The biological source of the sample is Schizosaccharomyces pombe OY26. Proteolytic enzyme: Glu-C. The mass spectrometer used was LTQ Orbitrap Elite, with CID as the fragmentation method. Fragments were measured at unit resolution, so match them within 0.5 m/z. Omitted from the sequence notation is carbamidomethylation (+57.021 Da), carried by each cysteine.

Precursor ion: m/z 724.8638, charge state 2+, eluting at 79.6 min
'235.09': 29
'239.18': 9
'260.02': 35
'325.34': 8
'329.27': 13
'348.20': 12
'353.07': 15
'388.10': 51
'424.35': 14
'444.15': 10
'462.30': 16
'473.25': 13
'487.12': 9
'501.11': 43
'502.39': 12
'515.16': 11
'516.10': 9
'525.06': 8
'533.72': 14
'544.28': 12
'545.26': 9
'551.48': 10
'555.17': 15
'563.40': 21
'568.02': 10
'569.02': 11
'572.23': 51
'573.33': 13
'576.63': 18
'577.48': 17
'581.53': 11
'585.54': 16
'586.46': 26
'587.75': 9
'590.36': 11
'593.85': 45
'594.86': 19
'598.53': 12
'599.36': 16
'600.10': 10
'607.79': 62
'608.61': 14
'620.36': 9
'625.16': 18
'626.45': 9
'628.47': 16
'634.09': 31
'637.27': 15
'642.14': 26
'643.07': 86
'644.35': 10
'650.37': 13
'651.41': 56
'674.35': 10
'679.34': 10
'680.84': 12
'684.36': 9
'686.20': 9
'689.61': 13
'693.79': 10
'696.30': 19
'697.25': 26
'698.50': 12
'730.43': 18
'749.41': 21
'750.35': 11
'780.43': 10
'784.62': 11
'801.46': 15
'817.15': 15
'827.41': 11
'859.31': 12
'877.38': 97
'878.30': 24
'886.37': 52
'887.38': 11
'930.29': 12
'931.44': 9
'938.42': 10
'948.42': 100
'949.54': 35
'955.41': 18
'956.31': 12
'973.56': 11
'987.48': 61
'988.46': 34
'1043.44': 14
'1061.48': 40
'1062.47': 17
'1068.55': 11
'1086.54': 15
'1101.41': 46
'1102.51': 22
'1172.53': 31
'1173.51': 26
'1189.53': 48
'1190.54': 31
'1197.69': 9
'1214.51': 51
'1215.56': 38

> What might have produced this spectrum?
MQQIAKWTNLSE (0.99)

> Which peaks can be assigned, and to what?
{"235.09": "y2", "260.02": "b2", "348.20": "y3", "388.10": "b3", "473.25": "a4", "501.11": "b4", "544.28": "a5", "555.17": "b5-NH3", "572.23": "b5", "573.33": "b5+i", "607.79": "b10(2+)", "651.41": "b11(2+)", "749.41": "y6", "750.35": "y6+i", "859.31": "y7-H2O", "877.38": "y7", "878.30": "y7+i", "886.37": "b7", "887.38": "b7+i", "948.42": "y8", "949.54": "y8+i", "987.48": "b8", "988.46": "b8+i", "1043.44": "y9-H2O", "1061.48": "y9", "1062.47": "y9+i", "1101.41": "b9", "1102.51": "b9+i", "1189.53": "y10", "1190.54": "y10+i", "1214.51": "b10", "1215.56": "b10+i"}

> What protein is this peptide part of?
Antisense-enhancing sequence 1 (aes1, Q8NIL3), residues 36 to 47.

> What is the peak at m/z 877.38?
The ion y7 gives the peak at m/z 877.38; it corresponds to the last 7 residues (KWTNLSE), charge 1+.